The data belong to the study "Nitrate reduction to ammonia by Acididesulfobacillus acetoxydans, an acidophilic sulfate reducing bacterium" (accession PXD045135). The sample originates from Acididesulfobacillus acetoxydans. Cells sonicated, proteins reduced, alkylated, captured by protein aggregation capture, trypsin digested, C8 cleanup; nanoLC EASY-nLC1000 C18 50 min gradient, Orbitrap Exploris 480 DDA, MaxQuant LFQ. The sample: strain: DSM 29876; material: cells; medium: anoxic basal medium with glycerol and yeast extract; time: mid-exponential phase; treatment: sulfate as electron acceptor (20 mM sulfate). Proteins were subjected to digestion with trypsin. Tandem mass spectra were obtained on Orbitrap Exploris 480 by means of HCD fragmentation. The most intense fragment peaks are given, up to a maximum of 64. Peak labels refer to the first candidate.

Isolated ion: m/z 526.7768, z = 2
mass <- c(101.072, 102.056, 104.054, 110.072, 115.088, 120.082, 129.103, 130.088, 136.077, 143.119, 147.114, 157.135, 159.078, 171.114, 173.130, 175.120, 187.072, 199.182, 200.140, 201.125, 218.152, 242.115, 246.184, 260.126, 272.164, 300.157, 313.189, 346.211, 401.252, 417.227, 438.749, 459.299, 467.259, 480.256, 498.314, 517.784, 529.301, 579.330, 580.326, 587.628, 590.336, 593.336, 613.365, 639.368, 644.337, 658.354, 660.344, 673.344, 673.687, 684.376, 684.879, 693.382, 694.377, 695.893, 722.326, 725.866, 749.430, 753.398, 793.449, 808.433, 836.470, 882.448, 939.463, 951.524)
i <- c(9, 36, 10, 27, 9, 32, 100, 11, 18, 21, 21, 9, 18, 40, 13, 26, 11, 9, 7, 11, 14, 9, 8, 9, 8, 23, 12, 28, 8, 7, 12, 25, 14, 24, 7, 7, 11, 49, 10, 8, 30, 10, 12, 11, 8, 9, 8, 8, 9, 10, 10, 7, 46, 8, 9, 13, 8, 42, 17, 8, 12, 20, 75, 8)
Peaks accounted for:
  147.114 y1 +K
  218.152 y2 +A
  346.211 y4 +GA
  459.299 y5 +L
  590.336 y6 +M
  753.398 y7 +Y
  882.448 y8 +E
  939.463 y9 +G
  171.114 b2 +LG
  300.157 b3 +E
  129.103 y1-H2O
  130.088 y1-NH3
  200.140 y2-H2O
  201.125 y2-NH3
  143.119 a2
  272.164 a3
  517.784 precursor-H2O^2
  313.189 int(LGAA)
  102.056 immonium E
  104.054 immonium M
  136.077 immonium Y
Ranked matches:
1) LGEYMLGAAK [99%]
Modified residues: none; Monoisotopic mass: 1051.5372 Da; Share of listed intensity explained: 49%; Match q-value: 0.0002; Protein's organism: Acididesulfobacillus acetoxydans